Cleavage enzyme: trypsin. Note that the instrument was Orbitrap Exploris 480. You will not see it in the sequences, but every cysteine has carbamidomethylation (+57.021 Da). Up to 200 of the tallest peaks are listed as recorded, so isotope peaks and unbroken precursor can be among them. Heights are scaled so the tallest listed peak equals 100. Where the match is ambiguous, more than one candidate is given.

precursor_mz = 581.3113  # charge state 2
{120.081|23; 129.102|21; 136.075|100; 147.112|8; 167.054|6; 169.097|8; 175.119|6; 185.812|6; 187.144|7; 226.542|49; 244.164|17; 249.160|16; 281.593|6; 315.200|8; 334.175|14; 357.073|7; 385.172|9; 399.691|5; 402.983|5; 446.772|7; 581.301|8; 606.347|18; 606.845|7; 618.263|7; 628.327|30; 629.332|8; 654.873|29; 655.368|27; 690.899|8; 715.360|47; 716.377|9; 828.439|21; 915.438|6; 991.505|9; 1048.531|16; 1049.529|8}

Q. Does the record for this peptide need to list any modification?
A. No, none.

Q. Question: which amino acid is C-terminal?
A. Lysine, symbol K.

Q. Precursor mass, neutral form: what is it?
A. Evaluating 2 × (m/z − 1.00728) gives 1160.608 Da.

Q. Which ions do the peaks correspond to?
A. y1-H2O (129.102); Y immonium (136.075); y1 (147.112); AP internal (169.097); y2 (244.164); y3 (315.200); b3 (334.175); PSEA internal (385.172); y6 (628.327); y6 M+1 (629.332); y7 (715.360); y8 (828.439); y9 (991.505); y10 (1048.531); y10 M+1 (1049.529)

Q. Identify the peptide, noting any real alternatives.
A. LGYLSPSEAPK (near certain)

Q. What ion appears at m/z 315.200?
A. The peak at m/z 315.200 is the ion y3, which here means the last 3 residues (APK), charge 1+.

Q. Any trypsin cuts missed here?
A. There are none.